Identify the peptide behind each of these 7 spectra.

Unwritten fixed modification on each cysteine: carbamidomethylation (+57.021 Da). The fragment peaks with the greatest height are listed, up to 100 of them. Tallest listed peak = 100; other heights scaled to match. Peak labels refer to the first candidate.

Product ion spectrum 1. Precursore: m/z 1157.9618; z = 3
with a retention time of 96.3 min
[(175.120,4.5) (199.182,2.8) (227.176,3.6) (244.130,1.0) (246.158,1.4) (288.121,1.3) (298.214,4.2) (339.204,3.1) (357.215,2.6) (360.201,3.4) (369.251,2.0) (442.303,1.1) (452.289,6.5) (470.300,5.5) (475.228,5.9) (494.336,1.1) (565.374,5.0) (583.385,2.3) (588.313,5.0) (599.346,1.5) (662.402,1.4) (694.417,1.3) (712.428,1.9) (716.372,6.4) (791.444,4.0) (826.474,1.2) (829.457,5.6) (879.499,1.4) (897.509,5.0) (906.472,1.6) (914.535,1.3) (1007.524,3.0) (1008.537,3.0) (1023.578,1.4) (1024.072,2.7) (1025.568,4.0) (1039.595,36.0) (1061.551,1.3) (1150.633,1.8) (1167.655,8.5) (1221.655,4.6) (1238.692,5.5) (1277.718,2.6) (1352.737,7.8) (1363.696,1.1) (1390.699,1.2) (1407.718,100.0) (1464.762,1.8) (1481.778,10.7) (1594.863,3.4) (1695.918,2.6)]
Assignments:
y1 175.120
AAT internal 244.130
y2 246.158
IIA internal 298.214
QPI internal 339.204
IAAT internal 357.215
y3 360.201
IIAA internal 369.251
QPIL internal 452.289
y4 475.228
PILQI internal 565.374
y5 588.313
y6 716.372
y7 829.457
y19-H2O++ 1023.578
y19-NH3++ 1024.072
y9 1039.595
y10-NH3 1150.633
y10 1167.655
y11-NH3 1221.655
y11 1238.692
y12 1352.737
y13-NH3 1464.762
y13 1481.778
y14 1594.863
y15 1695.918
Best match: YFKTIEDLRNKIIAATIENAQPILQIDNAR (prob. 0.90)
Explained intensity: 48%
Bond coverage: 14 of 29

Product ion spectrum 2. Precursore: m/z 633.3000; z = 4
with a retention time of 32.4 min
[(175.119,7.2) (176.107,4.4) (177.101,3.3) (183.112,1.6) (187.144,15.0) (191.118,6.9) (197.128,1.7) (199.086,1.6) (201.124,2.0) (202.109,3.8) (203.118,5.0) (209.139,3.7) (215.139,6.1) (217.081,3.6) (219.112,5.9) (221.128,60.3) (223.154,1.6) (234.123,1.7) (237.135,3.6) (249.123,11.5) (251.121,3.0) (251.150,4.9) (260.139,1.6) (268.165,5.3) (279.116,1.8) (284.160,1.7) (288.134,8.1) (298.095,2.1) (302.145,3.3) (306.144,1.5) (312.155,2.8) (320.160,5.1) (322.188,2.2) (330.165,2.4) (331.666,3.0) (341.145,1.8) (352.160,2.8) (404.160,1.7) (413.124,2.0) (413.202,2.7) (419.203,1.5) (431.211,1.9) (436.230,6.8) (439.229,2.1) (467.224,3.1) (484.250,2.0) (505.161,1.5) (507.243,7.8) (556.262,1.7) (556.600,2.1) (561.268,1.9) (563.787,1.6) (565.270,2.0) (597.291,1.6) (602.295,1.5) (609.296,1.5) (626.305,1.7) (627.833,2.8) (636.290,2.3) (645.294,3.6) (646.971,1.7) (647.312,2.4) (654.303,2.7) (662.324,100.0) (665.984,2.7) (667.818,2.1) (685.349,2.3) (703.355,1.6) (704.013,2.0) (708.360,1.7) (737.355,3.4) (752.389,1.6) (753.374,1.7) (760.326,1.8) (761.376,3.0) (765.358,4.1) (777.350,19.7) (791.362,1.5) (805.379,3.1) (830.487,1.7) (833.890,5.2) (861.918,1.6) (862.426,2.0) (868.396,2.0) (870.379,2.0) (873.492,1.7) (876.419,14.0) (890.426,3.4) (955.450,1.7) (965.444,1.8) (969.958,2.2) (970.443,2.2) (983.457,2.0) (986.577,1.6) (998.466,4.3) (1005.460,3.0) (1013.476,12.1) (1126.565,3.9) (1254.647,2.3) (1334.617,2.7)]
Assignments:
y1 175.119
LS-H2O internal 183.112
TL-CO internal 187.144
FA-CO internal 191.118
TL-H2O internal 197.128
LS internal 201.124
HV-CO internal 209.139
TL internal 215.139
SE internal 217.081
FA internal 219.112
a2 221.128
LH-CO internal 223.154
HV internal 237.135
b2 249.123
LH internal 251.150
HC internal 298.095
b3-H2O 302.145
VDP internal 312.155
b3 320.160
y2 322.188
LSE internal 330.165
y5++ 331.666
PEN internal 341.145
HVD internal 352.160
CDK internal 404.160
HCD internal 413.124
y3-NH3 419.203
TLSE internal 431.211
y3 436.230
SELH internal 467.224
y8++ 507.243
y13+++ 556.262
y13+++ 13C 556.600
y9++ 563.787
y4 565.270
y10++ 627.833
y5-NH3 645.294
y5 662.324
y16+++ 665.984
y11++ 685.349
y18+++ 737.355
y6-NH3 760.326
y12++ 765.358
y6 777.350
y13++ 833.890
y7 876.419
y14++ 890.426
y16++ 998.466
y8 1013.476
y9 1126.565
y10 1254.647
Best match: TFATLSELHCDKLHVDPENFR selected as M+1 (prob. 0.90)
Explained intensity: 77%
Bond coverage: 17 of 20

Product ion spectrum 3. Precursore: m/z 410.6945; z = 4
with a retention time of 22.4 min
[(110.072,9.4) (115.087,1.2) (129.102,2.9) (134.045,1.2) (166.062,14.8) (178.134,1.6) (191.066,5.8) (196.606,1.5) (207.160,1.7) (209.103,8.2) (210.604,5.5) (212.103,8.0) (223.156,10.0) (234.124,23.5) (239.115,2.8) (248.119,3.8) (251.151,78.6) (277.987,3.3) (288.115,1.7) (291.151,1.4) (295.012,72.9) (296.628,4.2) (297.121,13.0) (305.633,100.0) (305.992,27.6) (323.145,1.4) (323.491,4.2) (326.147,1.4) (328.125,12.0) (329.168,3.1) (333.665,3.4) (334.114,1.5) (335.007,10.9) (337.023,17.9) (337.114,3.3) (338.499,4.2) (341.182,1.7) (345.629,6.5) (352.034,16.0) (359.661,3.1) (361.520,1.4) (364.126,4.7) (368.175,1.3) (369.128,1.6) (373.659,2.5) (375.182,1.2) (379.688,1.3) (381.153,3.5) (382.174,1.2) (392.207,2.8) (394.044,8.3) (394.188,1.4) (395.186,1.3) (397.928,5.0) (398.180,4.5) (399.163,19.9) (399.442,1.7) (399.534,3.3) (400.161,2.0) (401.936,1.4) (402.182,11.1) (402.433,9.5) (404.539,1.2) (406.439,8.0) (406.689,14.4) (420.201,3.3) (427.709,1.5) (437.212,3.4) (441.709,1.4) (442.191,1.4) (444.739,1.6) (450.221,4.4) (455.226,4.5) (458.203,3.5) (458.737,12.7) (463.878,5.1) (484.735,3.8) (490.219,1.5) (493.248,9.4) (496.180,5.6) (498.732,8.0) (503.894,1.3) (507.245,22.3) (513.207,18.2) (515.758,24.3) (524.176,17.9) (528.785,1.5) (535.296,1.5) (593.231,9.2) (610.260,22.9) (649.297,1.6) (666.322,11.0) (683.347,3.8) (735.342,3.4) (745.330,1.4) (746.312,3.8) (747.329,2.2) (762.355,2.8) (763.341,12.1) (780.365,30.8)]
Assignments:
Imm-H 110.072
y1 134.045
y2 191.066
AH internal 209.103
NP internal 212.103
a2 223.156
b2 251.151
y6-H2O++ 296.628
y6-NH3++ 297.121
y6++ 305.633
NAH internal 323.145
NPN internal 326.147
y3 328.125
PDK internal 341.182
y4-H2O 381.153
y4 399.163
p-NH3++++ 406.439
p-NH3++++ 13C 406.689
PNAH internal 420.201
b8-NH3++ 450.221
PDKN internal 455.226
b8++ 458.737
y13+++ 463.878
y5-NH3 496.180
b9-NH3++ 507.245
y5 513.207
b9++ 515.758
y6-NH3 593.231
y6 610.260
PDKNPN internal 666.322
Best match: LHPDKNPNNPNAHGD (prob. 0.99)
Explained intensity: 51%
Bond coverage: 8 of 14

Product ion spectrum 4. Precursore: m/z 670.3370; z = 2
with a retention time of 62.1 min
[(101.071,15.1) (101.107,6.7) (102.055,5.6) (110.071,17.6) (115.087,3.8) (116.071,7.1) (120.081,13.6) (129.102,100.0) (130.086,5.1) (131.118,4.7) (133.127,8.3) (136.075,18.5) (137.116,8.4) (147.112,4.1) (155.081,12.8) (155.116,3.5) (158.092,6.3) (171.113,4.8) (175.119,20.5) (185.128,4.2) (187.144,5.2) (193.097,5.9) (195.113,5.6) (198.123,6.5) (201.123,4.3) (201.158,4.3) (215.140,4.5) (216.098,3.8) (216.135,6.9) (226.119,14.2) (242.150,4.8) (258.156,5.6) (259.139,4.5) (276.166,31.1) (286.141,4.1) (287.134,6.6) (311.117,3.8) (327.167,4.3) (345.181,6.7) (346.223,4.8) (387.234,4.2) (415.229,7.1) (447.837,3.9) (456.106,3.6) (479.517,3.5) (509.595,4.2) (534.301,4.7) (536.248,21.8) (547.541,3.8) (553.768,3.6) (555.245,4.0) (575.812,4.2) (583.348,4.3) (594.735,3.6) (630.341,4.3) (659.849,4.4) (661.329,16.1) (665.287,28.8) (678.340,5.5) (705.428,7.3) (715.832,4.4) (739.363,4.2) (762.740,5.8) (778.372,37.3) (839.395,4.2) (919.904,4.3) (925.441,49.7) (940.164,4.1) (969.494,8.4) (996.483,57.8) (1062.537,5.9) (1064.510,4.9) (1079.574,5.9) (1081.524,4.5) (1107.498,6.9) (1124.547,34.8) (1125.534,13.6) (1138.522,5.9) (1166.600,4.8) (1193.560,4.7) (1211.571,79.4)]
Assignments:
Imm-Q 101.071
a1 101.107
Imm-E 102.055
Imm-F 120.081
y1-NH3 158.092
y1 175.119
b2-H2O 198.123
SQ internal 216.098
b2 216.135
y2-H2O 258.156
y2-NH3 259.139
y2 276.166
SQA internal 287.134
b3-NH3 327.167
a4 387.234
b4 415.229
y4 536.248
y9-H2O++ 553.768
p-H2O++ 661.329
y5 665.287
y6 778.372
y7 925.441
y8 996.483
b9 1064.510
y9-NH3 1107.498
y9 1124.547
y10-H2O 1193.560
y10 1211.571
Best match: KSQAFIEMETR (prob. 0.99)
Explained intensity: 55%
Bond coverage: 9 of 10

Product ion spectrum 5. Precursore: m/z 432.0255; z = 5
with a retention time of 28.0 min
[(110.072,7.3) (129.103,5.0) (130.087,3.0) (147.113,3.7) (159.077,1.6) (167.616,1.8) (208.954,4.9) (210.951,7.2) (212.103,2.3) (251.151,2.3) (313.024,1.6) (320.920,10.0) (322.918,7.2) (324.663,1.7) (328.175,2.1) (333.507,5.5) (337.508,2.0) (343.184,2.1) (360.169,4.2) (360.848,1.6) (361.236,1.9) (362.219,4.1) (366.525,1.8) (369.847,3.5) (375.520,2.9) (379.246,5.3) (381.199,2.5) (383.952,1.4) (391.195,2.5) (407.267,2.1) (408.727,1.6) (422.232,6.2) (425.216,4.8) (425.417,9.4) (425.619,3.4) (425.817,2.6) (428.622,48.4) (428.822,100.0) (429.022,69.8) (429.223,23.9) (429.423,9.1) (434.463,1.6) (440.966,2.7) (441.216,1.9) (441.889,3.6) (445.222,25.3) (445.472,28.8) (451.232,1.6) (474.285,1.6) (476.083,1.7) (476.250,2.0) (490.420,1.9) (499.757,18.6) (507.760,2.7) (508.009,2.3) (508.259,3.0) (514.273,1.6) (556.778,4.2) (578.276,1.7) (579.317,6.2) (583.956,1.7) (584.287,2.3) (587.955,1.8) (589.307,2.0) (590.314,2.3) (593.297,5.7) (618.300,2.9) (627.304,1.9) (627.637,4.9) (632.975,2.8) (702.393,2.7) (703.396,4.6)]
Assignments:
Imm-H 110.072
y1-H2O 129.103
y1-NH3 130.087
y1 147.113
y9+++ 333.507
b3-H2O 361.236
b3-NH3 362.219
b3 379.246
y3 407.267
b7-NH3++ 408.727
p-NH3^5 428.622
p-NH3^5 13C 428.822
p-NH3^5 13C2 429.022
p-NH3^5 13C3 429.223
y12+++ 441.889
y8++ 451.232
y9++ 499.757
b9-NH3++ 514.273
y10++ 556.778
y5 579.317
b16+++ 583.956
b16+++ 13C 584.287
y16+++ 593.297
b17+++ 632.975
b6-NH3 702.393
Best match: KLHPDKNPNNPNAHGDFLK (prob. 0.99)
Explained intensity: 62%
Bond coverage: 9 of 18

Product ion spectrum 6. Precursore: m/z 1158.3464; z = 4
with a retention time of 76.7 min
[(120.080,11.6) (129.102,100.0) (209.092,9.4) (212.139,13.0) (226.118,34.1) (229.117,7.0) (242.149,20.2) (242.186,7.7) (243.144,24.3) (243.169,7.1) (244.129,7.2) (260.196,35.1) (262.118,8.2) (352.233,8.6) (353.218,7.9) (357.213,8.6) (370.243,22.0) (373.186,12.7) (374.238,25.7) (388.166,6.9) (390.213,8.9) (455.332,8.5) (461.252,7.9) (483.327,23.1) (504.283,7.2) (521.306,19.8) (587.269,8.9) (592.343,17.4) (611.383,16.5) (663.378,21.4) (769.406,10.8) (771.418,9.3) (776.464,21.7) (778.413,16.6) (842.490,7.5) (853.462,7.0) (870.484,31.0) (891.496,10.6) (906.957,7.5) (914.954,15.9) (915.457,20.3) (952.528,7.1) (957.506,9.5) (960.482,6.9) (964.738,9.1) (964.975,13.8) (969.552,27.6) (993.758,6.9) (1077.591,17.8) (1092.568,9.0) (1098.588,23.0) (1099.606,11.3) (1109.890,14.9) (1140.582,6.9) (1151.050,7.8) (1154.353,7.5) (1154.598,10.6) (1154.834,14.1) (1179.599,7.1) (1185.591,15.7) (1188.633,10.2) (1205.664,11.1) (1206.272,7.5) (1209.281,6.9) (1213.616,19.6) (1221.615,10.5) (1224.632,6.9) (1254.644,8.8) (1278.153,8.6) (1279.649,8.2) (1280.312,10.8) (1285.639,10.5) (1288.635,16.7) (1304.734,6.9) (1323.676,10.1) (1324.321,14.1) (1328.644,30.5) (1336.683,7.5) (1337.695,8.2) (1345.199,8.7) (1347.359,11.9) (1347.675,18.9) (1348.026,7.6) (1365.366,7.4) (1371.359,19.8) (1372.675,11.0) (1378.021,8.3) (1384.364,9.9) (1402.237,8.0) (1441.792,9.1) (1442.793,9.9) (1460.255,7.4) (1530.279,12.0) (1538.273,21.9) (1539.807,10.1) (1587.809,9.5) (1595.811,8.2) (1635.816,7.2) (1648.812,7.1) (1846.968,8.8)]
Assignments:
Imm-F 120.080
VE internal 229.117
LQ internal 242.149
b2 242.186
NK internal 243.144
y2-NH3 243.169
DK internal 244.129
y2 260.196
FN internal 262.118
b3-H2O 352.233
b3-NH3 353.218
y3-NH3 357.213
b3 370.243
y3 374.238
QCV internal 388.166
FNK internal 390.213
a4 455.332
AFNK internal 461.252
b4 483.327
y4-NH3 504.283
y4 521.306
y5 592.343
b5 611.383
y6 663.378
b13-H2O++ 769.406
b6 771.418
y7 776.464
b13++ 778.413
a7 842.490
b7-NH3 853.462
b7 870.484
y8 891.496
b16++ 914.954
y16-NH3++ 915.457
b8-NH3 952.528
b8 969.552
y10 1077.591
b19++ 1092.568
b9 1098.588
y11-NH3 1188.633
y11 1205.664
b10 1213.616
b21++ 1221.615
b22++ 1278.153
y22-H2O++ 1279.649
b33+++ 1285.639
y22++ 1288.635
y12 1304.734
b11 1328.644
y23-NH3++ 1336.683
y23++ 1345.199
y13 1441.792
y13 13C 1442.793
y27++ 1538.273
y28++ 1587.809
b14-NH3 1595.811
Best match: KLQIQCVVEDDKVGTDLLEEEITKFEEHVQSVDIAAFNKI (prob. 0.99)
Explained intensity: 58%
Bond coverage: 29 of 39

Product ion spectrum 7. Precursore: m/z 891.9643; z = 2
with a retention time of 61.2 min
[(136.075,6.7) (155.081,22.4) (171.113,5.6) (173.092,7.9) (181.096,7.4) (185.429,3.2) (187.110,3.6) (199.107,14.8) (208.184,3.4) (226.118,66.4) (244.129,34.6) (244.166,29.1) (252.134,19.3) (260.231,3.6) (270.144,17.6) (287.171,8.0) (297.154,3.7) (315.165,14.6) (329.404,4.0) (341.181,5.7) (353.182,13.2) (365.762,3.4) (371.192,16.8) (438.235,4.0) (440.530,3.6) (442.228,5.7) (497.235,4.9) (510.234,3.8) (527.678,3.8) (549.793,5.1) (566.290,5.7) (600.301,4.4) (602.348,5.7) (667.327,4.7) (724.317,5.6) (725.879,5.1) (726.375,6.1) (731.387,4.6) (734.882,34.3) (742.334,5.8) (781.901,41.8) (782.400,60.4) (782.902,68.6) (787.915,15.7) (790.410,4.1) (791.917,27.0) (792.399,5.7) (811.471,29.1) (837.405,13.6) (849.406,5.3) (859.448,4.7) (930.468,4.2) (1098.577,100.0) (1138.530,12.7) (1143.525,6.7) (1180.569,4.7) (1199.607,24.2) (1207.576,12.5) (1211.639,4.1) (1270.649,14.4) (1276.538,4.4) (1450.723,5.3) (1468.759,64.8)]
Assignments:
b2-H2O 155.081
PT-CO internal 171.113
b2 173.092
PT-H2O internal 181.096
PT internal 199.107
b3-H2O 226.118
b3 244.129
y2 244.166
APT-H2O internal 252.134
APT internal 270.144
a4 287.171
b4-H2O 297.154
b4 315.165
TAAP internal 341.181
PTAT internal 371.192
PAAQE internal 497.235
y11++ 549.793
b7-H2O 566.290
y6 602.348
y15-H2O++ 725.879
y15-NH3++ 726.375
y7 731.387
y15++ 734.882
b9 782.400
y8 859.448
y11 1098.577
y13 1270.649
y15 1468.759
Best match: ATAAPTATPAAQESGTIPK (prob. 0.99)
Explained intensity: 61%
Bond coverage: 10 of 18

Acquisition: Species sampled: Homo sapiens. Acquired with HCD fragmentation.